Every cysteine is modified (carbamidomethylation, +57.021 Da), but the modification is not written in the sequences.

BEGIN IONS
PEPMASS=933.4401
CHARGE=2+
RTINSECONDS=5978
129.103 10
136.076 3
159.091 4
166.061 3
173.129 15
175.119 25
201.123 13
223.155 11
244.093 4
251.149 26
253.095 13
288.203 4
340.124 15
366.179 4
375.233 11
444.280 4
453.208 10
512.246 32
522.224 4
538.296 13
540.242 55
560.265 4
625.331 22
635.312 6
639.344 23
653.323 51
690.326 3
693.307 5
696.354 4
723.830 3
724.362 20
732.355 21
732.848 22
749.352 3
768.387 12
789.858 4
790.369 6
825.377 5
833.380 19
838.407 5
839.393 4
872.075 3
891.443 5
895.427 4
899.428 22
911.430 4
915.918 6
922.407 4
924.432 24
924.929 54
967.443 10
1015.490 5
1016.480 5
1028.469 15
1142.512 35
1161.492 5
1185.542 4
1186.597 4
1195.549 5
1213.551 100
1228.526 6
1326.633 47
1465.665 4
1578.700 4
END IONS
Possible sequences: {"SLSDHLANEMETYSLR": 0.99}
PTMs: none | Formula: C78H124N22O29S | Calculated mass: 1864.8625 Da | Precursor mass error: +1.7 ppm | Intensity explained: 84% | Bond coverage: 14 of 15 | Observed mass: 1864.866 Da
Marked peaks: 136.076 (Imm-Y), 173.129 (a2), 175.119 (y1), 201.123 (b2), 223.155 (int. HL-CO), 244.093 (int. NE), 251.149 (int. HL), 253.095 (int. DH), 288.203 (y2), 340.124 (int. SDH), 366.179 (int. DHL), 375.233 (y3), 453.208 (int. LSDH), 512.246 (a5), 522.224 (b5-H2O), 538.296 (y4), 540.242 (b5), 625.331 (a6), 635.312 (b6-H2O), 639.344 (y5), 653.323 (b6), 723.830 (y12-NH3²⁺), 724.362 (b7), 732.355 (y12²⁺), 768.387 (y6), 789.858 (y13²⁺), 833.380 (y14²⁺), 838.407 (b8), 899.428 (y7), 924.432 (prec-H2O²⁺), 924.929 (prec-NH3²⁺), 967.443 (b9), 1028.469 (y8), 1142.512 (y9), 1195.549 (y10-H2O), 1213.551 (y10), 1326.633 (y11)

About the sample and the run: The biological material was derived from Homo sapiens. These are HCD spectra.